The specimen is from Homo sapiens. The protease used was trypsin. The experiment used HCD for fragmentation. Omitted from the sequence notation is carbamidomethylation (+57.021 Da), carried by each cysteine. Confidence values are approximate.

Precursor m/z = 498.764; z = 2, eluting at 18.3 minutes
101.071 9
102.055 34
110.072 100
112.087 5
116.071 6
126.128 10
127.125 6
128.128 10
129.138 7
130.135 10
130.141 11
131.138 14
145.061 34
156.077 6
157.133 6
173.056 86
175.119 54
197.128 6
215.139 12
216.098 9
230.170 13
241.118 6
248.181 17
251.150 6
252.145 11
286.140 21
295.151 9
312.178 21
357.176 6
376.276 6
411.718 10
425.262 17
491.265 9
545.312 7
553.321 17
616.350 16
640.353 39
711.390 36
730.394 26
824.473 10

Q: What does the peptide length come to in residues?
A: It contains 8 residues.

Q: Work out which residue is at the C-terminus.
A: It is arginine (R).

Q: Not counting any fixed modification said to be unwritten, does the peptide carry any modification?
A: Yes, the peptide carries carbamylation on the N-terminus.

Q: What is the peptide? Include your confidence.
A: (+43.01)-ELASQIHR (firm)

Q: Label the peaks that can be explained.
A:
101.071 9 immonium Q
102.055 34 immonium E
110.072 100 immonium H
112.087 5 immonium R-NH3
116.071 6 n/a
126.128 10 n/a
127.125 6 n/a
128.128 10 n/a
129.138 7 n/a
130.135 10 n/a
130.141 11 n/a
131.138 14 n/a
145.061 34 a1
156.077 6 n/a
157.133 6 n/a
173.056 86 b1
175.119 54 y1
197.128 6 n/a
215.139 12 n/a
216.098 9 internal-SQ
230.170 13 n/a
241.118 6 n/a
248.181 17 n/a
251.150 6 internal-IH
252.145 11 n/a
286.140 21 b2
295.151 9 y2-NH3
312.178 21 y2
357.176 6 b3
376.276 6 n/a
411.718 10 n/a
425.262 17 y3
491.265 9 n/a
545.312 7 n/a
553.321 17 y4
616.350 16 n/a
640.353 39 y5
711.390 36 y6
730.394 26 n/a
824.473 10 y7

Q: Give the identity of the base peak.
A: The identity of the m/z 110.072 peak is immonium H: the immonium ion of histidine.

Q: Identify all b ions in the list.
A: b1, b2 and b3.

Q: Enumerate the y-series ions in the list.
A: y1, y2, y3, y4, y5, y6 and y7.